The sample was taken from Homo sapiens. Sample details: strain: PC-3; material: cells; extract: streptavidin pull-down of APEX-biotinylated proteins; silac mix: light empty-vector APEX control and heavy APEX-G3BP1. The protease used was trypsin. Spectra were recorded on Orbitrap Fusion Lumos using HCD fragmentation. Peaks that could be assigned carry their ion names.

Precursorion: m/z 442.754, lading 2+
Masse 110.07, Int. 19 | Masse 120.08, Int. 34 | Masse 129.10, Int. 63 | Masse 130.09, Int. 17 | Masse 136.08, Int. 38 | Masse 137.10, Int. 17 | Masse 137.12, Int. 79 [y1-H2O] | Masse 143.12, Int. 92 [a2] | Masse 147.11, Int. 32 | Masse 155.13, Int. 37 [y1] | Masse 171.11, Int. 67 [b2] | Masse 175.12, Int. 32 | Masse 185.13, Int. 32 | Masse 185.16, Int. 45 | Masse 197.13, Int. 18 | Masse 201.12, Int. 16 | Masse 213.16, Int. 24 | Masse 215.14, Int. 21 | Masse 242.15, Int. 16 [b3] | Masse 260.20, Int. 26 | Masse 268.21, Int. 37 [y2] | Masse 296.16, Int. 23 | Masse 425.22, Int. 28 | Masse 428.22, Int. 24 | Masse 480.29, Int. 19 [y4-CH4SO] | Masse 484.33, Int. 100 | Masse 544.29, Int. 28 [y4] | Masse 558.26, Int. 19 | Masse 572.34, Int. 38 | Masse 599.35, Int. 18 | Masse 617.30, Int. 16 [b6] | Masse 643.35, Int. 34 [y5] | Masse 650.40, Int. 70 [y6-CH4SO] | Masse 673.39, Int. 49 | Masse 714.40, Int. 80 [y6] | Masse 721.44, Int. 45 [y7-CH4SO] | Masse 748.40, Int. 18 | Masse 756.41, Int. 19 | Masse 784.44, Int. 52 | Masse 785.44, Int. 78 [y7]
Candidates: {"VAAVEM[Oxidation]LK[Label:13C(6)15N(2)]": "confident"}
PTMs: oxidation on M6 and a heavy SILAC label on K8
Molecular formula: C32[13C]6H69N7[15N]2O12S
Calculated mass: 883.4928 Da
Cleavages seen: 6 of 7
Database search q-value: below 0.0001
Species: Homo sapiens
Residues the ladder does not order: E5-M6